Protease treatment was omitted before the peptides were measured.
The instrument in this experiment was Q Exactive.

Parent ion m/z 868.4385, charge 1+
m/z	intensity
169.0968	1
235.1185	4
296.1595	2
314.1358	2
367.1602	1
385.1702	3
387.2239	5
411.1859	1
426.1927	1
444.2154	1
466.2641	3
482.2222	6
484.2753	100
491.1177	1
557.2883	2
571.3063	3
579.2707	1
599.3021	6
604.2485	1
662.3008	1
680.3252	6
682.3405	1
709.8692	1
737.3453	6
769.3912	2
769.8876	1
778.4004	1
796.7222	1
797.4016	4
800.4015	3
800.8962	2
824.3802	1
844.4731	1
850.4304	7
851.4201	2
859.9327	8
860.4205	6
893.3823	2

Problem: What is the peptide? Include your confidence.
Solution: APTDPPTGL (almost certain)

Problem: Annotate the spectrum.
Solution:
| m/z | ion |
|---|---|
| 169.0968 | b(2) |
| 296.1595 | internal-PPT |
| 314.1358 | internal-PTD |
| 367.1602 | b(4)-H2O |
| 385.1702 | b(4) |
| 387.2239 | y(4) |
| 411.1859 | internal-PTDP |
| 466.2641 | y(5)-H2O |
| 482.2222 | b(5) |
| 484.2753 | y(5) |
| 579.2707 | b(6) |
| 599.3021 | y(6) |
| 680.3252 | b(7) |
| 682.3405 | y(7)-H2O |
| 737.3453 | b(8) |
| 797.4016 | y(8) |
| 850.4304 | parent-H2O |
| 851.4201 | parent-NH3 |